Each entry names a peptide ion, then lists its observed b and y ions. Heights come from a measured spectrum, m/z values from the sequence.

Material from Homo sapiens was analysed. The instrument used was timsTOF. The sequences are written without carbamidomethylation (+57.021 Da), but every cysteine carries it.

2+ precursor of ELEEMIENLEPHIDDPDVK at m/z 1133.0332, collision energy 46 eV
372.177   100 [b3+]
458.261   42 [y4+]
632.260   30 [b5+]
688.315   74 [y6+]
745.344   97 [b6+]
801.399   46 [y7+]
1035.510   25 [y9+]
1101.513   50 [b9+]

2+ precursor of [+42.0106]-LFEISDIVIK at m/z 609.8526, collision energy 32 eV
359.265   53 [y3+]
432.213   41 [b3+]
472.349   31 [y4+]
587.376   100 [y5+]
674.408   42 [y6+]
747.356   91 [b6+]
787.492   46 [y7+]
916.535   27 [y8+]
1063.603   87 [y9+]

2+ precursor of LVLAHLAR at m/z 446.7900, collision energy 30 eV
213.160   9 [b2+]
246.156   5 [y2+]
326.244   7 [b3+]
359.240   16 [y3+]
496.299   27 [y4+]
534.340   3 [b5+]
567.336   54 [y5+]
647.424   1 [b6+]
680.420   100 [y6+]
779.489   11 [y7+]

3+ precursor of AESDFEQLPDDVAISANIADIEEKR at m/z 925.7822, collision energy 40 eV
303.214   53 [y2+]
403.146   31 [b4+]
432.257   30 [y3+]
550.214   31 [b5+]
679.257   27 [b6+]
764.920   31 [y14++]
789.410   28 [y6+]
807.316   33 [b7+]
860.447   22 [y7+]
920.400   29 [b8+]
928.473   85 [y17++]
973.531   31 [y8+]
985.015   100 [y18++]
1049.045   79 [y19++]
1113.566   32 [y20++]
1158.611   51 [y10+]
1244.614   51 [y22++]
1245.643   72 [y11+]
1288.130   17 [y23++]

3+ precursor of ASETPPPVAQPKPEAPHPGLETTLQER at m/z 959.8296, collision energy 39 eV
389.167   19 [b4+]
680.325   60 [b7+]
724.878   34 [y13++]
850.430   46 [b9+]
867.944   100 [b17++]
1014.529   44 [y18++]
1050.048   75 [y19++]
1143.600   60 [y10+]
1196.635   38 [y22++]
1203.637   28 [b12+]
1245.161   50 [y23++]

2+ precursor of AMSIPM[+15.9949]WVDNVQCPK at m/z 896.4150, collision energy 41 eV
290.117   56 [b3+]
403.201   45 [b4+]
404.196   32 [y3+]
500.254   100 [b5+]
532.255   62 [y4+]
647.289   26 [b6+]
833.368   61 [b7+]
860.393   21 [y7+]
932.437   23 [b8+]
959.461   45 [y8+]
1145.541   39 [y9+]
1389.629   57 [y11+]

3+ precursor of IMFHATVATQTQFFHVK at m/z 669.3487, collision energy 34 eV
383.240   94 [y3+]
453.745   73 [y7++]
486.752   78 [b9++]
517.775   78 [y8++]
529.259   89 [b4+]
530.309   100 [y4+]
550.781   70 [b10++]
568.298   72 [y9++]
600.296   52 [b5+]
601.305   49 [b11++]
603.817   44 [y10++]
653.351   59 [y11++]
665.335   58 [b12++]
677.377   37 [y5+]
701.344   24 [b6+]
738.869   30 [b13++]
800.412   74 [b7+]
805.436   49 [y6+]
807.923   56 [y14++]
812.403   20 [b14++]
871.449   30 [b8+]
881.457   44 [y15++]
906.483   42 [y7+]
930.467   37 [b16++]
946.977   44 [y16++]
972.497   42 [b9+]
1034.542   30 [y8+]
1100.556   35 [b10+]
1135.589   47 [y9+]
1201.603   15 [b11+]
1329.662   54 [b12+]
1406.743   20 [y12+]
1623.799   19 [b14+]

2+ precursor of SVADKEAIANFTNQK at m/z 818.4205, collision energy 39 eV
389.214   85 [y3+]
490.262   40 [y4+]
501.267   100 [b5+]
630.309   66 [b6+]
637.330   76 [y5+]
701.346   59 [b7+]
751.373   31 [y6+]
814.430   78 [b8+]
822.410   36 [y7+]
885.468   67 [b9+]
935.495   61 [y8+]
999.511   61 [b10+]
1006.532   34 [y9+]
1135.574   32 [y10+]
1146.579   34 [b11+]

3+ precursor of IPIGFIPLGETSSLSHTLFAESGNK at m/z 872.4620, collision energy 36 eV
211.144   7 [b2+]
318.177   14 [y3+]
324.228   13 [b3+]
381.250   15 [b4+]
405.209   39 [y4+]
528.318   54 [b5+]
534.252   26 [y5+]
552.278   12 [y10++]
595.794   18 [y11++]
605.289   14 [y6+]
641.402   82 [b6+]
738.455   6 [b7+]
739.368   24 [y14++]
752.357   14 [y7+]
789.892   17 [y15++]
825.448   18 [b16++]
851.539   6 [b8+]
854.413   16 [y16++]
865.441   12 [y8+]
875.972   18 [b17++]
882.924   17 [y17++]
908.560   18 [b9+]
932.514   7 [b18++]
939.466   16 [y18++]
966.489   25 [y9+]
987.992   100 [y19++]
1006.049   12 [b19++]
1037.603   6 [b10+]
1041.567   18 [b20++]
1044.534   19 [y20++]
1103.548   13 [y10+]
1106.088   9 [b21++]
1118.068   14 [y21++]
1146.579   33 [y22++]
1149.604   22 [b22++]
1190.580   6 [y11+]
1203.121   32 [y23++]
1225.683   5 [b12+]
1235.137   9 [b24++]
1251.647   16 [y24++]
1303.664   26 [y12+]
1312.715   9 [b13+]
1390.696   12 [y13+]
1425.799   4 [b14+]
1578.776   6 [y15+]

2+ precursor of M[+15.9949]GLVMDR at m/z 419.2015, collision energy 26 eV
290.146   80 [y2+]
421.186   100 [y3+]
520.255   48 [y4+]
633.339   80 [y5+]
690.360   69 [y6+]

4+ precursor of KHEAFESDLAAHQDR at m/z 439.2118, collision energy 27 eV
266.161   19 [b2+]
278.135   17 [y4++]
290.146   20 [y2+]
307.158   25 [b5++]
313.654   35 [y5++]
349.172   70 [y6++]
395.204   18 [b3+]
405.714   22 [y7++]
418.204   29 [y3+]
463.228   51 [y8++]
466.241   23 [b4+]
472.709   22 [b8++]
506.744   100 [y9++]
555.263   32 [y4+]
564.770   15 [b10++]
571.265   33 [y10++]
600.288   40 [b11++]
613.309   54 [b5+]
626.300   42 [y5+]
644.799   33 [y11++]
697.338   96 [y6+]
742.352   15 [b6+]
810.422   15 [y7+]
829.384   29 [b7+]
925.449   17 [y8+]
944.411   12 [b8+]

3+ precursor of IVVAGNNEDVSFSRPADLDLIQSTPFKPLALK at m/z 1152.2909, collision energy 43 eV
440.287   68 [b5+]
541.371   75 [y5+]
797.415   24 [b8+]
912.442   32 [b9+]
913.587   27 [y8+]
1057.032   56 [b20++]
1177.603   100 [b22++]
1222.681   99 [y22++]
1271.643   49 [b24++]
1272.215   93 [y23++]
1508.293   49 [y27++]
1572.322   52 [y29++]